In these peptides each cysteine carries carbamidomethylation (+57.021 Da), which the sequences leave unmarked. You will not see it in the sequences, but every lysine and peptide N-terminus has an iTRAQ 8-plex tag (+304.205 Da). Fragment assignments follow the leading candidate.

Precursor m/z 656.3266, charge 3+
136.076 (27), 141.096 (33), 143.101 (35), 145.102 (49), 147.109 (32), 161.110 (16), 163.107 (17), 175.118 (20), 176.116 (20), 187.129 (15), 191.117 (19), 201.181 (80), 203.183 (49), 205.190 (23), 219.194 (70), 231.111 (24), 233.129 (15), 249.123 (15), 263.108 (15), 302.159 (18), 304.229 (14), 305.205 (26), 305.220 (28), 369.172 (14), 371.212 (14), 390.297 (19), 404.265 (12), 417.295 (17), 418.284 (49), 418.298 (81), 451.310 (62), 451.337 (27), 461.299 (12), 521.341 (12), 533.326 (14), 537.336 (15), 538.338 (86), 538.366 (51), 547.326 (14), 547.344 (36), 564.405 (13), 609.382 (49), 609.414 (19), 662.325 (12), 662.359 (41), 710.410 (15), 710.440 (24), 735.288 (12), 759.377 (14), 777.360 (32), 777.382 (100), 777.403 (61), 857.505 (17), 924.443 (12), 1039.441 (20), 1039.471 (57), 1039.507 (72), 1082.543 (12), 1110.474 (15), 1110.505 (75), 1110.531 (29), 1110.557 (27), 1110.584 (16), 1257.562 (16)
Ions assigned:
b1	418.298
y1	451.310
b4	777.403
b6	1039.471
y3	609.382
b3	662.359
b2	547.344
b7	1110.531
y4	710.440
a1	390.297
y5	857.505
b4-H2O	759.377
b5	924.443
Peptide call: LEDDFDAFTASK
How sure: secure
Mods: only the fixed ones | Elemental formula: C74[13C]14H135N19[15N]2O29 | Calculated monoisotopic mass: 1966.0145 Da | Mass error: -28.7 ppm | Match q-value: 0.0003 | Protein's organism: Arachis hypogaea | Observed mass: 1965.958 Da

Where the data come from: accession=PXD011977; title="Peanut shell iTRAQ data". Source organism: Arachis hypogaea. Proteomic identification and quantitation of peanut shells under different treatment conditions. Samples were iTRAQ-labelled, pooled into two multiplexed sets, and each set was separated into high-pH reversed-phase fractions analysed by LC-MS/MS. Recorded for this sample: run type: fraction series; material: shell; extract: high-pH reversed-phase peptide fraction; itraq channels: mixed treatment conditions. Protease: trypsin. MS/MS acquired on TripleTOF 5600.